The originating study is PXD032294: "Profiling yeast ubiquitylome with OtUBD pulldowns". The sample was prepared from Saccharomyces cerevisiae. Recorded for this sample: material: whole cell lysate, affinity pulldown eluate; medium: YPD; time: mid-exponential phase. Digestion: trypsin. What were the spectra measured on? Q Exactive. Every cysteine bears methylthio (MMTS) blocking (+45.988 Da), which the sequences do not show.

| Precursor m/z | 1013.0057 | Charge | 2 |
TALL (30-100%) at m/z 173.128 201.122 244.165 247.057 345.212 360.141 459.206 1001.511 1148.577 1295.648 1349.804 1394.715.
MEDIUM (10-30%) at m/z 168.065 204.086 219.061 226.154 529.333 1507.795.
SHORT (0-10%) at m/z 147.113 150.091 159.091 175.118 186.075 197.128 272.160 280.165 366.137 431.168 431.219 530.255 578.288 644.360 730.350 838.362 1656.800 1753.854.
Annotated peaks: y1 = 147.113, y2 = 244.165, y3 = 345.212, y5 = 529.333, y6 = 644.360, y9 = 1001.511, y10 = 1148.577, y11 = 1295.648, y12 = 1394.715, y13 = 1507.795, y14 = 1656.800, y15 = 1753.854, b2 = 201.122, b3 = 272.160, y2-H2O = 226.154, a2 = 173.128, internal PC-CO = 219.061, internal PC = 247.057, internal PCL = 360.141, internal PCLV = 459.206
Peptide: SLAPCLVFFDEIDAITPK
Chance of being right: 0.99
Other contenders: n/a
PTMs: only the fixed ones
Error: -1.5 ppm
Backbone bonds with an ion: 13 of 17
Taxon: Saccharomyces cerevisiae
Observed mass: 2023.997 Da